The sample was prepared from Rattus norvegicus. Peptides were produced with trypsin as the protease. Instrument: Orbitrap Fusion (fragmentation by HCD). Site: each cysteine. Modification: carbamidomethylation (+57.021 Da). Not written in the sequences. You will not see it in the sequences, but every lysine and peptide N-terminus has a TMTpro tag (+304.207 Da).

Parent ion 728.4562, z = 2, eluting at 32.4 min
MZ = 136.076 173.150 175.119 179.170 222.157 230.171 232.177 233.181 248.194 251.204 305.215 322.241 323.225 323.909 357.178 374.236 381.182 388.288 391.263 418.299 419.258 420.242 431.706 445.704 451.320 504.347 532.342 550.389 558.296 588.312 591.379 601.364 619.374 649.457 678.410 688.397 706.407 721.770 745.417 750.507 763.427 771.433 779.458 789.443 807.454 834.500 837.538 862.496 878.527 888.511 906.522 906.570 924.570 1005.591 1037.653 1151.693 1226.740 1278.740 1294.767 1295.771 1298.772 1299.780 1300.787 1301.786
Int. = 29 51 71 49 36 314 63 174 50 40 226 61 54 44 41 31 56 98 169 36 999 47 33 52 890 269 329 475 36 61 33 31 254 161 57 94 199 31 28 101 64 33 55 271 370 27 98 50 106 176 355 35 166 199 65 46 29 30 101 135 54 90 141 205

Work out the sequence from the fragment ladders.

A neutral mass of 1454.898 Da follows from the precursor at m/z 728.4562 with charge 2+.

y series, C-terminal end first, starting from the mass of water plus a proton (19.018):
y1 451.320: +432.302 = K(+304.21)
y2 550.389: +99.069 = V
y3 649.457: +99.068 = V
y4 750.507: +101.050 = T
y5 837.538: +87.031 = S
y6 924.570: +87.032 = S
y7 1037.653: +113.083 = L/I
Last y ion to MH+: 418.25 = N with the terminal +304.21

Reading the b ions from the N-terminus, with a proton (1.007) as the start:
b1 419.258: +418.251 = N with the terminal +304.21
b2 532.342: +113.084 = L/I
b3 619.374: +87.032 = S
b4 706.407: +87.033 = S
b5 807.454: +101.047 = T
b6 906.522: +99.068 = V
b7 1005.591: +99.069 = V
The gap from the last b ion to the whole peptide (MH+, less water) is 432.30, which corresponds to K(+304.21)

Match: NISSTVVK, calculated mass 1454.895 Da. The masses do not tell L from I, so that choice is not read from the ladders.

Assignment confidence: 99%
Assignments: b1+ = 419.258, y1+ = 451.320, y2+ = 550.389, b5+ = 807.454, b6+ = 906.522, b2+ = 532.342, b5-H2O+ = 789.443, a2+ = 504.347, b3+ = 619.374, cleaved tag = 305.215, b4+ = 706.407, b7+ = 1005.591, b6-H2O+ = 888.511, a1+ = 391.263, y6+ = 924.570, y3+ = 649.457, a6+ = 878.527, y4+ = 750.507, y5+ = 837.538, b4-H2O+ = 688.397, y7+ = 1037.653, a4+ = 678.410, a5+ = 779.458, a3+ = 591.379, b3-H2O+ = 601.364